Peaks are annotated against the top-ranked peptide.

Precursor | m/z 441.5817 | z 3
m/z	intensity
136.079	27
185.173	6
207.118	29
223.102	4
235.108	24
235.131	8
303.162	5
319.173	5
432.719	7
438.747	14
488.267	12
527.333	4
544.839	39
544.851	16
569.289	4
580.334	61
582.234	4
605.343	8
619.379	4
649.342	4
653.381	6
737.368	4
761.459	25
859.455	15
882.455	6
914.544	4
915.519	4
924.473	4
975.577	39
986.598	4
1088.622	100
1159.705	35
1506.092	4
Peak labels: y9+ at 1088.62 | y10++ at 580.33 | y10+ at 1159.71 | a2+ at 207.12 | a1+ at 136.08 | y6+ at 761.46 | b2+ at 235.11 | y7-NH3+ at 859.46 | y7++ at 438.75 | y8++ at 488.27 | y5+ at 605.34 | y5++ at 303.16 | b8+ at 914.54
Assignment: YALVDRPVAYR, 99%
Precursor error: +6.8 ppm | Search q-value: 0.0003 | Measured neutral mass: 1321.723 Da | Order taken from the database: P7-V8, A9-R11

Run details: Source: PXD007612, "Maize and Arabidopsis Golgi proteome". Species listed for the study: Arabidopsis thaliana and Zea mays. Sucrose-gradient flotation centrifugation of membranes, optional free-flow electrophoresis fractionation, acetone precipitation, overnight trypsin digestion; nanoLC on C18 ChromXP trap and analytical columns (120 min) coupled to a TripleTOF 5600 plus. Digest: trypsin. Instrument used: TripleTOF 5600.